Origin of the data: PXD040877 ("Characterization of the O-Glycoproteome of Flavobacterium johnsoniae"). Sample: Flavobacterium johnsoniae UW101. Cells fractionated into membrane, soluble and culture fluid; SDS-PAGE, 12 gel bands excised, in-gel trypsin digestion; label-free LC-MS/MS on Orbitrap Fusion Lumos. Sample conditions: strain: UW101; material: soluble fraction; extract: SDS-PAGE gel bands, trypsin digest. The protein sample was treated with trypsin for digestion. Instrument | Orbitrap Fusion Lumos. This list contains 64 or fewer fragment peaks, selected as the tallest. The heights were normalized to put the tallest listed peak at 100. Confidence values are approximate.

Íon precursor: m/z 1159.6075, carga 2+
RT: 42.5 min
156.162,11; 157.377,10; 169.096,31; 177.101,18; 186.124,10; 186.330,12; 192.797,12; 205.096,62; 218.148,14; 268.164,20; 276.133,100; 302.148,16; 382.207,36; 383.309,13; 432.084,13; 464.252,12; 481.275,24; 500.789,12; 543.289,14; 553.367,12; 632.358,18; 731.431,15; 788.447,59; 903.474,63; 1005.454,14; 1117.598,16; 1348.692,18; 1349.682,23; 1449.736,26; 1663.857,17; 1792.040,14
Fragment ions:
276.133 → b(3)
903.474 → y(9)
205.096 → b(2)
788.447 → y(8)
382.207 → PAVN internal
169.096 → PA internal
1449.736 → y(15)
481.275 → PAVNV internal
268.164 → PAV internal
632.358 → y(6)
177.101 → a(2)
1348.692 → y(14)
1117.598 → y(11)
731.431 → y(7)
218.148 → y(2)
What it could be:
  GFALPAVNVTGSSTIN[+0.9840]GVLETAAK, fairly confident, 90%
Mods: deamidation on N16; Precursor mass error: -6.9 ppm; Explained intensity: 71%; Cleavages seen: 10 of 23; Protein: Fructose-bisphosphate aldolase (Fjoh_1463, A5FJW7); Location: 26-49; Protein's organism: Flavobacterium johnsoniae; Measured neutral mass: 2317.200 Da